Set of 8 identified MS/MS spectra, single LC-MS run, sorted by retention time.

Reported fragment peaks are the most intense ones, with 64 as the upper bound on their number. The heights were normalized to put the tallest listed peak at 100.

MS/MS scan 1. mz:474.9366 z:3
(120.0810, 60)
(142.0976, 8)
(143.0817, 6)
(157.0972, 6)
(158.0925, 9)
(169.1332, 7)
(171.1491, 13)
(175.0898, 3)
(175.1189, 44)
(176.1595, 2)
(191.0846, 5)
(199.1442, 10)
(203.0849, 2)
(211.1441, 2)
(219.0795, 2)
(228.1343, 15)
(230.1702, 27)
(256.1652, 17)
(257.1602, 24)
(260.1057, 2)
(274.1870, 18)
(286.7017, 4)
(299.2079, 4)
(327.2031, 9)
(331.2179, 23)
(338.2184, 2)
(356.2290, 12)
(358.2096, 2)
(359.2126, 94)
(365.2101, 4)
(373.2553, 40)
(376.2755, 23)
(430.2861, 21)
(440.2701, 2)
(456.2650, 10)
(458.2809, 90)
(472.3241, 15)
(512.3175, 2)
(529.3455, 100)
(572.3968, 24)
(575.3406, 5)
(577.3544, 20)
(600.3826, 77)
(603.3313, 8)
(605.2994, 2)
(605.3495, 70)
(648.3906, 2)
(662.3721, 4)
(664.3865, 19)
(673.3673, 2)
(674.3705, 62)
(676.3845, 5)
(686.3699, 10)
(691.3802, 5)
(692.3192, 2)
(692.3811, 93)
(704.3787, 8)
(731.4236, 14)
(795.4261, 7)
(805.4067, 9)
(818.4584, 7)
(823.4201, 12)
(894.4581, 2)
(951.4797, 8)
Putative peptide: (+229.16)-EVFSMAGVVVR
Est. probability: 0.99
Matched peaks: 175.1189 (y1), 274.1870 (y2), 373.2553 (y3), 472.3241 (y4), 529.3455 (y5), 600.3826 (y6), 731.4236 (y7), 818.4584 (y8), 359.2126 (b1), 458.2809 (b2), 605.3495 (b3), 692.3811 (b4), 823.4201 (b5), 894.4581 (b6), 951.4797 (b7), 158.0925 (y1-NH3), 257.1602 (y2-NH3), 356.2290 (y3-NH3), 512.3175 (y5-NH3), 440.2701 (b2-H2O), 674.3705 (b4-H2O), 805.4067 (b5-H2O), 331.2179 (a1), 430.2861 (a2), 577.3544 (a3), 664.3865 (a4), 795.4261 (a5), 157.0972 (int. GV), 171.1491 (int. VV-CO), 175.0898 (int. MA-CO), 191.0846 (int. SM-CO), 199.1442 (int. VV), 203.0849 (int. MA), 219.0795 (int. SM), 228.1343 (int. AGV), 256.1652 (int. GVV), 260.1057 (int. MAG), 327.2031 (int. AGVV), 120.0810 (F immonium), 230.1702 (whole tag)

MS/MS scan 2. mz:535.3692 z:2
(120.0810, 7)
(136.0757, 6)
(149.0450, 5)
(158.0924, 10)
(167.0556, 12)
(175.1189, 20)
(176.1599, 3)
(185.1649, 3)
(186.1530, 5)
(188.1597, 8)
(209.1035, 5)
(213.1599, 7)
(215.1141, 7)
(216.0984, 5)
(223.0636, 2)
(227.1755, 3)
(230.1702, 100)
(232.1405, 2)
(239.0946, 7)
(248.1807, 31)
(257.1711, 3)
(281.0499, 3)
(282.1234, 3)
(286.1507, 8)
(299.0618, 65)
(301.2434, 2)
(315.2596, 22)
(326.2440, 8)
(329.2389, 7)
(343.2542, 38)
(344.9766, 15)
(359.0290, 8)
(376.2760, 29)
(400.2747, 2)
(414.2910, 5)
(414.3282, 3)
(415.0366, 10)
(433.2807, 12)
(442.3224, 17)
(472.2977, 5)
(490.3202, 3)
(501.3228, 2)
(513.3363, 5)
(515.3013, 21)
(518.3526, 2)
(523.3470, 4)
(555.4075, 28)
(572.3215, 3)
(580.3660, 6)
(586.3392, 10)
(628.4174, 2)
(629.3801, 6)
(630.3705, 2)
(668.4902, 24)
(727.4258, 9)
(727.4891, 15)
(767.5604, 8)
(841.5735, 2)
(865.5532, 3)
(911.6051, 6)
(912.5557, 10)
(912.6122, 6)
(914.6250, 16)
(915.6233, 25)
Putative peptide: (+229.16)-VIILVAGR
Est. probability: 0.99
Matched peaks: 175.1189 (y1), 232.1405 (y2), 628.4174 (y6), 329.2389 (b1), 442.3224 (b2), 555.4075 (b3), 668.4902 (b4), 767.5604 (b5), 158.0924 (y1-NH3), 215.1141 (y2-NH3), 286.1507 (y3-NH3), 301.2434 (a1), 414.3282 (a2), 230.1702 (whole tag)

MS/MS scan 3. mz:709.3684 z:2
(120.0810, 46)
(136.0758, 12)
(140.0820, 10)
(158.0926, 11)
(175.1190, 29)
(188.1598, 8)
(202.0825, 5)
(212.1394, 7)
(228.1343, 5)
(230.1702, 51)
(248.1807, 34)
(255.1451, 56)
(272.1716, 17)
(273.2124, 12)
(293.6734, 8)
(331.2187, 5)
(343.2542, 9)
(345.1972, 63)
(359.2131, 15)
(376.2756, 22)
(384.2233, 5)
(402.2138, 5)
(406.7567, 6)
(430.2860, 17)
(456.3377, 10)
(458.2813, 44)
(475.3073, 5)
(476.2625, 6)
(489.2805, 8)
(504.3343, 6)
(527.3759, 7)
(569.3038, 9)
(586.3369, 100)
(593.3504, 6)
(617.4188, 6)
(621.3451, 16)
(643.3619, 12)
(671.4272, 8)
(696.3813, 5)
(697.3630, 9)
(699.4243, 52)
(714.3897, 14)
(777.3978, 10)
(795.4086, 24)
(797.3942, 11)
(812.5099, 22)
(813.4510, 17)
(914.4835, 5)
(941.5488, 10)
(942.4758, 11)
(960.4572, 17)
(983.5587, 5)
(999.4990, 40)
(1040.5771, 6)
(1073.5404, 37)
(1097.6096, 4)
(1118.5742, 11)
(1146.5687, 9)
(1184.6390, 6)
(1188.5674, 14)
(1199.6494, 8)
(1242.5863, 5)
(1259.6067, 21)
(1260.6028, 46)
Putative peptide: (+229.16)-DIYSSFGFPR
Est. probability: 0.99
Matched peaks: 175.1190 (y1), 272.1716 (y2), 476.2625 (y4), 797.3942 (y7), 960.4572 (y8), 1073.5404 (y9), 345.1972 (b1), 458.2813 (b2), 621.3451 (b3), 795.4086 (b5), 942.4758 (b6), 999.4990 (b7), 1146.5687 (b8), 158.0926 (y1-NH3), 255.1451 (y2-NH3), 402.2138 (y3-NH3), 777.3978 (b5-H2O), 430.2860 (a2), 593.3504 (a3), 914.4835 (a6), 1118.5742 (a8), 120.0810 (F immonium), 136.0758 (Y immonium), 230.1702 (whole tag)

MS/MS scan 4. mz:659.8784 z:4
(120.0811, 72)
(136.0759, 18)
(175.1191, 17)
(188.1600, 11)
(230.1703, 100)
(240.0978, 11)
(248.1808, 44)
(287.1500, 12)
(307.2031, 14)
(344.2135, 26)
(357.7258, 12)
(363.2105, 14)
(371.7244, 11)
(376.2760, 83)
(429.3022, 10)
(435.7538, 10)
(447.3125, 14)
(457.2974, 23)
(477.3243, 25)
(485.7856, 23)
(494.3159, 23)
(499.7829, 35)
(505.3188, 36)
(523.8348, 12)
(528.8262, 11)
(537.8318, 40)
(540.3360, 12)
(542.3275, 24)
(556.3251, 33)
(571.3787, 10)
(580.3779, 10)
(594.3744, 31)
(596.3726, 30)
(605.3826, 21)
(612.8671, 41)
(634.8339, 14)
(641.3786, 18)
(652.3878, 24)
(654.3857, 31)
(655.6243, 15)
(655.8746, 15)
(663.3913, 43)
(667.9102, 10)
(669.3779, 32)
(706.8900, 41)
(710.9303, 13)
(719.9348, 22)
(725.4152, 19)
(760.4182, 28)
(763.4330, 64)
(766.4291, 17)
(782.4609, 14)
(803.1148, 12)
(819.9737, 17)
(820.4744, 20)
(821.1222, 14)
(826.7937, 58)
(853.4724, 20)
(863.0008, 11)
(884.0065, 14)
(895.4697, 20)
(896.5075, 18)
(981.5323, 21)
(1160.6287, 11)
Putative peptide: (+229.16)-NIREQQILTLFRENFEK(+229.16)
Est. probability: 0.99
Matched peaks: 376.2760 (y1), 505.3188 (y2), 652.3878 (y3), 766.4291 (y4), 895.4697 (y5), 706.8900 (y9 2+), 763.4330 (y10 2+), 819.9737 (y11 2+), 884.0065 (y12 2+), 344.2135 (b1), 457.2974 (b2), 307.2031 (b3 2+), 371.7244 (b4 2+), 435.7538 (b5 2+), 499.7829 (b6 2+), 556.3251 (b7 2+), 612.8671 (b8 2+), 663.3913 (b9 2+), 719.9348 (b10 2+), 596.3726 (b3-NH3), 725.4152 (b4-NH3), 363.2105 (b4-NH3 2+), 853.4724 (b5-NH3), 981.5323 (b6-NH3), 654.3857 (b9-H2O 2+), 710.9303 (b10-H2O 2+), 863.0008 (b12-NH3 2+), 429.3022 (a2), 655.6243 (prec-NH3 4+), 120.0811 (F immonium), 230.1703 (whole tag), 655.8746 (prec-NH3 4+ isotope), 820.4744 (y11 2+ isotope)

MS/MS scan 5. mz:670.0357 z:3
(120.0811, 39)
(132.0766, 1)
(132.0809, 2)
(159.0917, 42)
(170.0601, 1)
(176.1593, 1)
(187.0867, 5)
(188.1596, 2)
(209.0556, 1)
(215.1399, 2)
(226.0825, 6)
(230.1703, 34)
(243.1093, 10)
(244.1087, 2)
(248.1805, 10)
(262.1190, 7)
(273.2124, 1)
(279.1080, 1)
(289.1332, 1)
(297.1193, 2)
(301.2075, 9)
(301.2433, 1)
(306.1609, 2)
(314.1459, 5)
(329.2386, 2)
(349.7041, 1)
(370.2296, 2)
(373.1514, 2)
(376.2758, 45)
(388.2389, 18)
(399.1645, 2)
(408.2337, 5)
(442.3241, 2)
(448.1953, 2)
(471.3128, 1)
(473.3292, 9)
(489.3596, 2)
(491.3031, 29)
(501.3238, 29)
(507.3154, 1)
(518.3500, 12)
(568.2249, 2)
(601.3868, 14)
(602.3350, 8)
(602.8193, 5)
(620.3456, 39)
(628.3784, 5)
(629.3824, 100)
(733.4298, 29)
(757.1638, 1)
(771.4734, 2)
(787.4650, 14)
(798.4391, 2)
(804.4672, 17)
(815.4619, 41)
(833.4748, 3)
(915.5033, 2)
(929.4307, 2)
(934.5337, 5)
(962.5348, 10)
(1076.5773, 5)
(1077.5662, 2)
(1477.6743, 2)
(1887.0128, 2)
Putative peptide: (+229.16)-ASLQWFNQALEDK(+229.16)
Est. probability: 0.99
Matched peaks: 376.2758 (y1), 491.3031 (y2), 620.3456 (y3), 733.4298 (y4), 804.4672 (y5), 301.2075 (b1), 388.2389 (b2), 501.3238 (b3), 629.3824 (b4), 815.4619 (b5), 962.5348 (b6), 1076.5773 (b7), 602.3350 (y3-H2O), 915.5033 (y6-NH3), 370.2296 (b2-H2O), 798.4391 (b5-NH3), 273.2124 (a1), 473.3292 (a3), 601.3868 (a4), 787.4650 (a5), 934.5337 (a6), 243.1093 (int. NQ), 262.1190 (int. FN), 314.1459 (int. NQA), 448.1953 (int. WFN), 120.0811 (F immonium), 159.0917 (W immonium), 230.1703 (whole tag)

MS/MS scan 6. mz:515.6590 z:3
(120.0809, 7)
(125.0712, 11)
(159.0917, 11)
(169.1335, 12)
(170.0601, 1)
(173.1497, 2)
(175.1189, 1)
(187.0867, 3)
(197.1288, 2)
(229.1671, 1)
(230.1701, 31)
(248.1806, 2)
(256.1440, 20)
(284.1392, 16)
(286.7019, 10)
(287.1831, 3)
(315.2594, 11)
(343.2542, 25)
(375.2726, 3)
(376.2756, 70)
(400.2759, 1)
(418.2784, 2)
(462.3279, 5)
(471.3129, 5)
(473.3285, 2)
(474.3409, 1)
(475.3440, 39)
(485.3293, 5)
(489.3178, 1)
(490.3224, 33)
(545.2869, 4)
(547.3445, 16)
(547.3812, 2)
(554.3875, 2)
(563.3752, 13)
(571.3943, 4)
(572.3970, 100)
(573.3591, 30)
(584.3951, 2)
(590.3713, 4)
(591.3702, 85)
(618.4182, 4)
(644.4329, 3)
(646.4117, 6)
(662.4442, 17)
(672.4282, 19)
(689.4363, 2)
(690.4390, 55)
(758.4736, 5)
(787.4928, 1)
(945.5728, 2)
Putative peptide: (+229.16)-LFTVPWPVK(+229.16)
Est. probability: 0.99
Matched peaks: 376.2756 (y1), 475.3440 (y2), 572.3970 (y3), 286.7019 (y3 2+), 758.4736 (y4), 343.2542 (b1), 490.3224 (b2), 591.3702 (b3), 690.4390 (b4), 787.4928 (b5), 554.3875 (y3-H2O), 573.3591 (b3-H2O), 672.4282 (b4-H2O), 315.2594 (a1), 462.3279 (a2), 563.3752 (a3), 662.4442 (a4), 169.1335 (int. VP-CO), 197.1288 (int. VP), 256.1440 (int. PW-CO), 284.1392 (int. PW), 120.0809 (F immonium), 159.0917 (W immonium), 230.1701 (whole tag)

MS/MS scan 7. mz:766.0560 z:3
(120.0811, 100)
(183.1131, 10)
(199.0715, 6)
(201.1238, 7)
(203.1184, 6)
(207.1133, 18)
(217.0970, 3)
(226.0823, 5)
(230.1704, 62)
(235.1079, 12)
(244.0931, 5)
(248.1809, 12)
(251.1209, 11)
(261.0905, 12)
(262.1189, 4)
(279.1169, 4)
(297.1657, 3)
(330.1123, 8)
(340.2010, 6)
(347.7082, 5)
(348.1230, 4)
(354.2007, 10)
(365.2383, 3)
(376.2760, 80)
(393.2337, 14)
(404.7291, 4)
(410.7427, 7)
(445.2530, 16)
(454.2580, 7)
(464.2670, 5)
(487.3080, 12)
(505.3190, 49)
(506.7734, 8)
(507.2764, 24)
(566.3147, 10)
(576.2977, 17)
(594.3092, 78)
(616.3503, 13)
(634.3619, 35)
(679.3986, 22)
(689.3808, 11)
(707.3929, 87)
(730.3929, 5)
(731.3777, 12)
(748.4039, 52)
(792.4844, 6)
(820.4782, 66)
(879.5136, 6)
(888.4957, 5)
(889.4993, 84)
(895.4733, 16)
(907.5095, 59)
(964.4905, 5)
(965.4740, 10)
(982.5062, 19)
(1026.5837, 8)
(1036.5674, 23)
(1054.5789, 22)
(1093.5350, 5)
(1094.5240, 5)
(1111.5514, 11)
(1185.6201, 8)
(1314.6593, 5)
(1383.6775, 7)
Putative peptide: (+229.16)-YNSLLSFMESFNEEK(+229.16)
Est. probability: 0.99
Matched peaks: 376.2760 (y1), 505.3190 (y2), 634.3619 (y3), 748.4039 (y4), 895.4733 (y5), 982.5062 (y6), 1111.5514 (y7), 393.2337 (b1), 507.2764 (b2), 594.3092 (b3), 707.3929 (b4), 820.4782 (b5), 907.5095 (b6), 1054.5789 (b7), 1185.6201 (b8), 1314.6593 (b9), 487.3080 (y2-H2O), 616.3503 (y3-H2O), 730.3929 (y4-H2O), 731.3777 (y4-NH3), 964.4905 (y6-H2O), 965.4740 (y6-NH3), 1093.5350 (y7-H2O), 1094.5240 (y7-NH3), 576.2977 (b3-H2O), 689.3808 (b4-H2O), 889.4993 (b6-H2O), 1036.5674 (b7-H2O), 1383.6775 (b10-H2O), 365.2383 (a1), 566.3147 (a3), 679.3986 (a4), 792.4844 (a5), 879.5136 (a6), 1026.5837 (a7), 183.1131 (int. SL-H2O), 201.1238 (int. SL), 207.1133 (int. SF-CO), 217.0970 (int. SF-H2O), 226.0823 (int. NE-H2O), 235.1079 (int. SF), 244.0931 (int. NE), 251.1209 (int. FM-CO), 261.0905 (int. ME), 262.1189 (int. FN), 279.1169 (int. FM), 330.1123 (int. MES-H2O), 348.1230 (int. MES), 120.0811 (F immonium), 230.1704 (whole tag)

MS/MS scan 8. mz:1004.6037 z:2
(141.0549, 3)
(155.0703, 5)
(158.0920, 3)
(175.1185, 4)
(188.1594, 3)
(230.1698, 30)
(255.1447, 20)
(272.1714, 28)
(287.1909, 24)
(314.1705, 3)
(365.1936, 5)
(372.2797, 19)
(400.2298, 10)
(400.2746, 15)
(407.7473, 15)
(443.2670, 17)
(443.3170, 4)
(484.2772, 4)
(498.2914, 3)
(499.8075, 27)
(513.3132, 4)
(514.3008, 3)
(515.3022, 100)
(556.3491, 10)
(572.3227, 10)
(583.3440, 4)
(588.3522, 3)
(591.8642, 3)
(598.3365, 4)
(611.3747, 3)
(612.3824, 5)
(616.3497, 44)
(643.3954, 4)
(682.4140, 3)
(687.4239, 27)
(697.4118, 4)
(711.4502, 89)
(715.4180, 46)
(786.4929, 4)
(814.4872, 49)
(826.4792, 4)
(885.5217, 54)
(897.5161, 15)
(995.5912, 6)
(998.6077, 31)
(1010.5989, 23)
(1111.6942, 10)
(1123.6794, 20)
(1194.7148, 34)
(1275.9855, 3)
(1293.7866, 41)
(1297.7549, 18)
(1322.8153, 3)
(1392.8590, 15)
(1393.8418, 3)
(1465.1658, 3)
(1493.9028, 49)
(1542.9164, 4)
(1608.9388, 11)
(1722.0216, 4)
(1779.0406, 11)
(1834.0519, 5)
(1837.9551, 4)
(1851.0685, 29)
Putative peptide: (+229.16)-GLDTVVALLADVVLQPR
Est. probability: 0.99
Matched peaks: 175.1185 (y1), 272.1714 (y2), 400.2298 (y3), 513.3132 (y4), 612.3824 (y5), 711.4502 (y6), 826.4792 (y7), 897.5161 (y8), 1010.5989 (y9), 1123.6794 (y10), 1194.7148 (y11), 1293.7866 (y12), 1392.8590 (y13), 1493.9028 (y14), 1608.9388 (y15), 1722.0216 (y16), 287.1909 (b1), 400.2746 (b2), 515.3022 (b3), 616.3497 (b4), 715.4180 (b5), 814.4872 (b6), 885.5217 (b7), 998.6077 (b8), 1111.6942 (b9), 1297.7549 (b11), 158.0920 (y1-NH3), 255.1447 (y2-NH3), 598.3365 (b4-H2O), 697.4118 (b5-H2O), 372.2797 (a2), 588.3522 (a4), 687.4239 (a5), 786.4929 (a6), 995.5912 (prec-H2O 2+), 314.1705 (int. DVV), 230.1698 (whole tag)

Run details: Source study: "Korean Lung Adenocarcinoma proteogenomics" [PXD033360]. The sample was taken from Homo sapiens. Sample details: material: lung tissue; clinical group: never-smoker lung adenocarcinoma without EGFR or ALK alteration; extract: tryptic peptides, high-pH reversed-phase fraction, global proteome; fraction: 13. Digestion was done with trypsin. Acquired on Q Exactive with HCD.